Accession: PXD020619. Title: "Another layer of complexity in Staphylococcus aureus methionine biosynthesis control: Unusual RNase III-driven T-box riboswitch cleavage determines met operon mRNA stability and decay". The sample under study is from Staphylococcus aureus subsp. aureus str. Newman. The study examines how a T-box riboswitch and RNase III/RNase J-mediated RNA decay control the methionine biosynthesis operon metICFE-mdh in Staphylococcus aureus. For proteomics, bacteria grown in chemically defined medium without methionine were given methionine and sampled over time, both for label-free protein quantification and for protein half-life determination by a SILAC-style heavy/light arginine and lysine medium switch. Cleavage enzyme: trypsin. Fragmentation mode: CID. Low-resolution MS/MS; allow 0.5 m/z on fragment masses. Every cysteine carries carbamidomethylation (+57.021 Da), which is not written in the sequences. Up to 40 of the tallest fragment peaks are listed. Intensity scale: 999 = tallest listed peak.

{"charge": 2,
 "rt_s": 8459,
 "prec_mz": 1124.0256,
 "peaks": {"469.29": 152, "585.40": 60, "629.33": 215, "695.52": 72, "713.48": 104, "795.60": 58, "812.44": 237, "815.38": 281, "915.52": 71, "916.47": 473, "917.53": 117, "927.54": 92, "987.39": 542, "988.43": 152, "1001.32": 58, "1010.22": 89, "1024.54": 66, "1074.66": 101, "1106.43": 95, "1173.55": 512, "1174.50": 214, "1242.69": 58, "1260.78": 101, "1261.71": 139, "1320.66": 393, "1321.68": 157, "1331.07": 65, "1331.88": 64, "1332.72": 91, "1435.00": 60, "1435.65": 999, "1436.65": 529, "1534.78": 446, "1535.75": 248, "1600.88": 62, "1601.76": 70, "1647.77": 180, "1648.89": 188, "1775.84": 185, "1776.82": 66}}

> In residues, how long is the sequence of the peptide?
Length: 19 residues.

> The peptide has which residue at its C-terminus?
Lysine, i.e. K.

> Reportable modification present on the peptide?
Yes, the following: a heavy SILAC label on K19.

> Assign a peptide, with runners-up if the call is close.
VESGVQLVDFWATWCGPCK(+8.01) [near certain]

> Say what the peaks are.
ion	m/z
y4	469.29
y5	629.33
b7-H2O	695.52
b7	713.48
b8-NH3	795.60
b8	812.44
y6	815.38
y7	916.47
y7 isotope	917.53
b9	927.54
y8	987.39
y8 isotope	988.43
y17²⁺	1010.22
b10 or y18²⁺	1074.66
y9	1173.55
y9 isotope	1174.50
b11-H2O	1242.69
b11	1260.78
y10	1320.66
y10 isotope	1321.68
y11	1435.65
y11 isotope	1436.65
y12	1534.78
y12 isotope	1535.75
b14-H2O	1600.88
b14-NH3	1601.76
y13	1647.77
y13 isotope	1648.89
y14	1775.84
y14 isotope	1776.82

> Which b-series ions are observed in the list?
b7, b8, b9 and b11.

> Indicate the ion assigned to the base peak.
For m/z 1435.65, the assignment is y11: the last 11 residues (DFWATWCGPCK), charge 1+.

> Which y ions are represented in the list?
y4, y5, y6, y7, y8, y9, y10, y11, y12, y13, y14 and y17.